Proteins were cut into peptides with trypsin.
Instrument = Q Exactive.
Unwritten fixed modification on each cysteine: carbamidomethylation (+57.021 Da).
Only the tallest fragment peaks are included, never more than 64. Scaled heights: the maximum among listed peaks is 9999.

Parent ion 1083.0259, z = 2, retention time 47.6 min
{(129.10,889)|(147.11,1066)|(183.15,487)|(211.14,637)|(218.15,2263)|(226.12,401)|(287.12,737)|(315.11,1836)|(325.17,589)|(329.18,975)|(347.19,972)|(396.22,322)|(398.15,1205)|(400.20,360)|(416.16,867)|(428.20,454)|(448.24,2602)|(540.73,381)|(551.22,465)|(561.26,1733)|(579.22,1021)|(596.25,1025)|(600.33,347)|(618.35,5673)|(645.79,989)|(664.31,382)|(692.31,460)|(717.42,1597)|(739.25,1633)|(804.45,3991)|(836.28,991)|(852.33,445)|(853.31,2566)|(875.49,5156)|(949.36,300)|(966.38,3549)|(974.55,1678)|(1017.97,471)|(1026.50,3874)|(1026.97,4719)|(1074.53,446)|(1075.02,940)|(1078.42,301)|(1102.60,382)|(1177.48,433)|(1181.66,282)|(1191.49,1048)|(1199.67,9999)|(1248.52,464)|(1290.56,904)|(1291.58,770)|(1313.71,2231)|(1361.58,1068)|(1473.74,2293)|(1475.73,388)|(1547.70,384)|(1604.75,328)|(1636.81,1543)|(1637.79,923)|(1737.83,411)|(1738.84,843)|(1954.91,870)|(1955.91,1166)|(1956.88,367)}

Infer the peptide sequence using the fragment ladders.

Given a precursor m/z of 1083.0259 and a charge of 2+, the neutral mass equals 2164.037 Da.

Start at 19.018 (water plus a proton) and follow the y series from the C-terminus:
y1 147.11: +128.09 = K
y2 218.15: +71.04 = A
y3 347.19: +129.04 = E
y4 448.24: +101.05 = T
y6 618.35: +170.11 = a gap that could be A + V, or G + L/I
y7 717.42: +99.07 = V
y8 804.45: +87.03 = S
y9 875.49: +71.04 = A
y10 974.55: +99.06 = V
y11 1102.60: +128.05 = Q
y12 1199.67: +97.07 = P
y13 1313.71: +114.04 = N
y14 1473.74: +160.03 = C(+57.02)
y15 1636.81: +163.07 = Y
y ion 1954.91: +318.10 = residues not identified by this step
Gap between the last y ion and the whole peptide (MH+): 210.13 = a gap that could be L/I + P

b series, N-terminal end first, starting from the mass of a proton (1.007):
b2 211.14: +210.13 = a gap that could be L/I + P
b4 428.20: +217.06 = a gap that could be C(+57.02) + G
b6 692.31: +264.11 = a gap that could be T + Y
b7 852.33: +160.02 = C(+57.02)
b8 966.38: +114.05 = N
b10 1191.49: +225.11 = a gap that could be P + Q
b11 1290.56: +99.07 = V
b12 1361.58: +71.02 = A
b14 1547.70: +186.12 = a gap that could be S + V

Between the cleavages of b 428.20 and y 1636.81, by the precursor mass: 101.04 = T

Reading, N- to C-terminus: [gap 210.13][gap 217.06]TYCNPQVASV[gap 170.11]TEAK (unresolved stretches are given as masses).

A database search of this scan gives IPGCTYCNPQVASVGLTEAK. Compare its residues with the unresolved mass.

IP weighs 210.137, for the gap of 210.13.
GC[+57.0215] weighs 217.052, for the gap of 217.06.
GL weighs 170.106, for the gap of 170.11.
Whole peptide: calculated 2164.029 Da, measured 2164.037.

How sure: very high, 99%
Identified fragments: 129.10 [y1-H2O] | 147.11 [y1] | 183.15 [a2] | 211.14 [b2] | 218.15 [y2] | 226.12 [int PQ] | 315.11 [int PGC] | 329.18 [y3-H2O] | 347.19 [y3] | 400.20 [a4] | 416.16 [int PGCT] | 428.20 [b4] | 448.24 [y4] | 579.22 [int PGCTY] | 600.33 [y12 2+] | 618.35 [y6] | 664.31 [a6] | 692.31 [b6] | 717.42 [y7] | 739.25 [int PGCTYC] | 804.45 [y8] | 852.33 [b7] | 875.49 [y9] | 949.36 [b8-NH3] | 966.38 [b8] | 974.55 [y10] | 1017.97 [y19-NH3 2+] | 1074.53 [precursor-NH3 2+] | 1102.60 [y11] | 1181.66 [y12-H2O] | 1191.49 [b10] | 1199.67 [y12] | 1290.56 [b11] | 1313.71 [y13] | 1361.58 [b12] | 1473.74 [y14] | 1547.70 [b14] | 1604.75 [b15] | 1636.81 [y15] | 1737.83 [y16] | 1738.84 [y16 M+1] | 1954.91 [y18] | 1955.91 [y18 M+1]